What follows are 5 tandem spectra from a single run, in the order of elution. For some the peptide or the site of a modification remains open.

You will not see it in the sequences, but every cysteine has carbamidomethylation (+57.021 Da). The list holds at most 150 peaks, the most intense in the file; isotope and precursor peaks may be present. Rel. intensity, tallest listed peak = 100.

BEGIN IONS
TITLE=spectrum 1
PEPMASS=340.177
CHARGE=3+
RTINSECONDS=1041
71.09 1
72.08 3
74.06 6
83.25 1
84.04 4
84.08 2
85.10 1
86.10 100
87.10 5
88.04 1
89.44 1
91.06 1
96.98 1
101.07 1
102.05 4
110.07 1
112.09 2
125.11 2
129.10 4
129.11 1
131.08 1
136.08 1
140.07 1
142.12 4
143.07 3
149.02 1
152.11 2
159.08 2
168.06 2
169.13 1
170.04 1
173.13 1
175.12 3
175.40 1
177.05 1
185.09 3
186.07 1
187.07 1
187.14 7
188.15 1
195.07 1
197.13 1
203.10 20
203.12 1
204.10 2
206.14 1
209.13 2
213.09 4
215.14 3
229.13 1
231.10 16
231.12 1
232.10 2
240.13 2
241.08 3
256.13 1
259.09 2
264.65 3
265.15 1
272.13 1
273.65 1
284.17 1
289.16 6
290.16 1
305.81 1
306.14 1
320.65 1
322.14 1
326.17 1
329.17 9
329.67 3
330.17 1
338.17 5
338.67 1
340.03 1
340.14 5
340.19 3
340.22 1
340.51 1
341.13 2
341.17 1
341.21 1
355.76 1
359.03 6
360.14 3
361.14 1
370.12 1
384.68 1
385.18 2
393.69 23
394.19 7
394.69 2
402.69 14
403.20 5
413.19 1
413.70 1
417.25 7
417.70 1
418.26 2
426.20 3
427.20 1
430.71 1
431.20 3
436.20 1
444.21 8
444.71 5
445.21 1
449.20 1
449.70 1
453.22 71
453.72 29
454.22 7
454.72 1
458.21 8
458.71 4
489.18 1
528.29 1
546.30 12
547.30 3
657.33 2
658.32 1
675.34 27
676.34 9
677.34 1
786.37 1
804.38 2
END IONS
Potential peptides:
  LTEEEKNR - almost certain
Bond coverage: 7 of 7
Precursor neutral mass: 1017.509 Da
Assignments: 175.12 is y(1)+, 289.16 is y(2)+, 417.25 is y(3)+, 209.13 is y(3)++, 546.30 is y(4)+, 273.65 is y(4)++, 675.34 is y(5)+, 338.17 is y(5)++, 804.38 is y(6)+, 402.69 is y(6)++, 453.22 is y(7)++, 215.14 is b(2)+, 272.13 is y(2)-NH3+, 528.29 is y(4)-H2O+, 264.65 is y(4)-H2O++, 657.33 is y(5)-H2O+, 658.32 is y(5)-NH3+, 329.17 is y(5)-H2O++, 786.37 is y(6)-H2O+, 393.69 is y(6)-H2O++, 444.21 is y(7)-H2O++, 197.13 is b(2)-H2O+, 326.17 is b(3)-H2O+, 187.14 is a(2)+, 203.10 is int(TE-CO), 213.09 is int(TE-H2O), 231.10 is int(TE), 241.08 is int(EE-H2O), 259.09 is int(EE), 360.14 is int(TEE), 489.18 is int(TEEE), 74.06 is immonium T, 84.04 is immonium E-H2O, 84.08 is immonium K-NH3, 86.10 is immonium L/I, 102.05 is immonium E, 112.09 is immonium R-NH3, 87.10 is immonium L/I 13C, 188.15 is a(2)+ 13C, 204.10 is int(TE-CO) 13C, 232.10 is int(TE) 13C, 265.15 is y(4)-H2O++ 13C, 290.16 is y(2)+ 13C, 329.67 is y(5)-H2O++ 13C, 330.17 is y(5)-H2O++ 13C2, 338.67 is y(5)++ 13C, 361.14 is int(TEE) 13C, 394.19 is y(6)-H2O++ 13C, 394.69 is y(6)-H2O++ 13C2, 403.20 is y(6)++ 13C, 418.26 is y(3)+ 13C, 444.71 is y(7)-H2O++ 13C, 453.72 is y(7)++ 13C, 454.22 is y(7)++ 13C2, 454.72 is y(7)++ 13C3, 547.30 is y(4)+ 13C, 676.34 is y(5)+ 13C, 677.34 is y(5)+ 13C2

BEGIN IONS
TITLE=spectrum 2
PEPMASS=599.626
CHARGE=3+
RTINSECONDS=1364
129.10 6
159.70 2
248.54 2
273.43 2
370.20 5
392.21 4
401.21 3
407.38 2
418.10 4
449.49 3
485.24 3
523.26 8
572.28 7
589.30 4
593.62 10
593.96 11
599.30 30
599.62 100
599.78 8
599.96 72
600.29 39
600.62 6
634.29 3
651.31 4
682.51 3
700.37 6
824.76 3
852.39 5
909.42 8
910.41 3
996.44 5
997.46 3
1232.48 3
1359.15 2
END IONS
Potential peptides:
  [+42.0106]-SRQASKTSGGGSQGFSGR - highly likely
Bond coverage: 8 of 17
Precursor neutral mass: 1795.856 Da
Assignments: 523.26 is y(5)+, 651.31 is y(6)+, 852.39 is y(9)+, 909.42 is y(10)+, 996.44 is y(11)+, 485.24 is b(4)+, 572.28 is b(5)+, 700.37 is b(6)+, 401.21 is b(7)++, 634.29 is y(6)-NH3+, 392.21 is b(7)-H2O++, 593.62 is parent-H2O+++, 599.62 is parent+++, 593.96 is parent-H2O+++ 13C, 599.96 is parent+++ 13C, 600.29 is parent+++ 13C2, 600.62 is parent+++ 13C3, 910.41 is y(10)+ 13C

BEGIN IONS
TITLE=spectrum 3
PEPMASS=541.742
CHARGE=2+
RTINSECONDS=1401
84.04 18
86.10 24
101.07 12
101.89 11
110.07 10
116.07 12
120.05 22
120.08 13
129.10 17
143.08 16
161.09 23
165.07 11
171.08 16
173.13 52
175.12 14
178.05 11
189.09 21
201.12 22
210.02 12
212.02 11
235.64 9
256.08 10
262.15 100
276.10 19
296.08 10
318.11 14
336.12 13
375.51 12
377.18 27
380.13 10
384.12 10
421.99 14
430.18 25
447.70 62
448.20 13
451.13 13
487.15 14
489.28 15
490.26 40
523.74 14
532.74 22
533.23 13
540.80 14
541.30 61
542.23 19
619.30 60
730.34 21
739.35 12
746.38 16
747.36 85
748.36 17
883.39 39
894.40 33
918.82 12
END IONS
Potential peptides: no confident match
Precursor neutral mass: 1081.469 Da

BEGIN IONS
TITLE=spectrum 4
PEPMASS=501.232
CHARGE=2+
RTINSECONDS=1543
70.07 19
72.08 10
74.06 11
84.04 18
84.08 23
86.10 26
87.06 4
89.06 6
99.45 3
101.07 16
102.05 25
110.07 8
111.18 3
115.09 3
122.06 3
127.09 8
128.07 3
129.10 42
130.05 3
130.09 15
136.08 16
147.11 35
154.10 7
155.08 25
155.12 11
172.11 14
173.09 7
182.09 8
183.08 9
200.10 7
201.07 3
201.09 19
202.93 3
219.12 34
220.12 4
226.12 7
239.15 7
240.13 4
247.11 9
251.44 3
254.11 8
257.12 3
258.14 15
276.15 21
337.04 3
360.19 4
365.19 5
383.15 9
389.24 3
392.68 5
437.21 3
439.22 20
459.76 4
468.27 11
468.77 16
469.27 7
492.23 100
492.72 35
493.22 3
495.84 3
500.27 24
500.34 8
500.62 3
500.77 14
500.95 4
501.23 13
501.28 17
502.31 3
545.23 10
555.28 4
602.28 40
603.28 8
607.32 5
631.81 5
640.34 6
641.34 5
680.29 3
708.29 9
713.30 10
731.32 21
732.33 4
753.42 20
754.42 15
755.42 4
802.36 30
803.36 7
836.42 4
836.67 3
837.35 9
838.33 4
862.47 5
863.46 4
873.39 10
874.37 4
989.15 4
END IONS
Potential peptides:
  QAAEYYEK - almost certain
Bond coverage: 7 of 7
Precursor neutral mass: 1000.449 Da
Assignments: 147.11 is y(1)+, 276.15 is y(2)+, 439.22 is y(3)+, 602.28 is y(4)+, 731.32 is y(5)+, 802.36 is y(6)+, 873.39 is y(7)+, 200.10 is b(2)+, 129.10 is y(1)-H2O+, 130.09 is y(1)-NH3+, 258.14 is y(2)-H2O+, 713.30 is y(5)-H2O+, 392.68 is y(6)-H2O++, 182.09 is b(2)-H2O+, 183.08 is b(2)-NH3+, 254.11 is b(3)-NH3+, 383.15 is b(4)-NH3+, 545.23 is b(5)-H2O+, 708.29 is b(6)-H2O+, 837.35 is b(7)-H2O+, 838.33 is b(7)-NH3+, 101.07 is a(1)+, 172.11 is a(2)+, 492.23 is parent-H2O++, 501.23 is parent++, 173.09 is int(AE-CO), 201.09 is int(AE), 84.04 is immonium E-H2O, 84.08 is immonium K-NH3, 102.05 is immonium E, 136.08 is immonium Y, 492.72 is parent-H2O++ 13C, 493.22 is parent-H2O++ 13C2, 603.28 is y(4)+ 13C, 732.33 is y(5)+ 13C, 803.36 is y(6)+ 13C
Likely interfering peptide: M[+15.9949]VINHLEK, 2+, precursor 500.27. Ions: 247.11 is b(2)+, 360.19 is b(3)+, 389.24 is y(3)+, 640.34 is y(5)+, 753.42 is y(6)+

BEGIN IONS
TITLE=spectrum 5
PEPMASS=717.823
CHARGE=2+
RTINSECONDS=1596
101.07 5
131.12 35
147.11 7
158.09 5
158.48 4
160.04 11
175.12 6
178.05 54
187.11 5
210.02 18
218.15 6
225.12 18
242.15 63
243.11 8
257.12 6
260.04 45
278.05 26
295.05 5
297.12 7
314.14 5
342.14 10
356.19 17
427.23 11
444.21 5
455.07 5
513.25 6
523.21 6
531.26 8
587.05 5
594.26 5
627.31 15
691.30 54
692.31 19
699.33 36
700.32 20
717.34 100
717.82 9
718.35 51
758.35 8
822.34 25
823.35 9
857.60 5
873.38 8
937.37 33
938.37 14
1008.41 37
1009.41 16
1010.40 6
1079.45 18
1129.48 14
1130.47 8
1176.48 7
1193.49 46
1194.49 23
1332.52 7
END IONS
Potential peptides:
  LQNAADMPANM[+15.9949]DK - almost certain
Bond coverage: 9 of 12
Precursor neutral mass: 1433.631 Da
Assignments: 147.11 is y(1)+, 523.21 is y(4)+, 594.26 is y(5)+, 691.30 is y(6)+, 822.34 is y(7)+, 937.37 is y(8)+, 1008.41 is y(9)+, 1079.45 is y(10)+, 1193.49 is y(11)+, 242.15 is b(2)+, 356.19 is b(3)+, 427.23 is b(4)+, 627.31 is y(6)-CH4SO+, 758.35 is y(7)-CH4SO+, 1129.48 is y(11)-CH4SO+, 1176.48 is y(11)-NH3+, 225.12 is b(2)-NH3+, 717.82 is parent++, 243.11 is int(QN), 257.12 is int(NAA), 314.14 is int(QNA), 101.07 is immonium Q, 692.31 is y(6)+ 13C, 823.35 is y(7)+ 13C, 938.37 is y(8)+ 13C, 1009.41 is y(9)+ 13C, 1194.49 is y(11)+ 13C

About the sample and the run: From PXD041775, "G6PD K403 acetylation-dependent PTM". The sample was obtained from Homo sapiens. The sample: strain: HEK293T; material: immunoprecipitated Flag-tagged G6PD (gel band); extract: anti-Flag immunoprecipitation, in-gel tryptic digest. Proteins were proteolysed with trypsin. MS/MS on Q Exactive, fragmentation by HCD.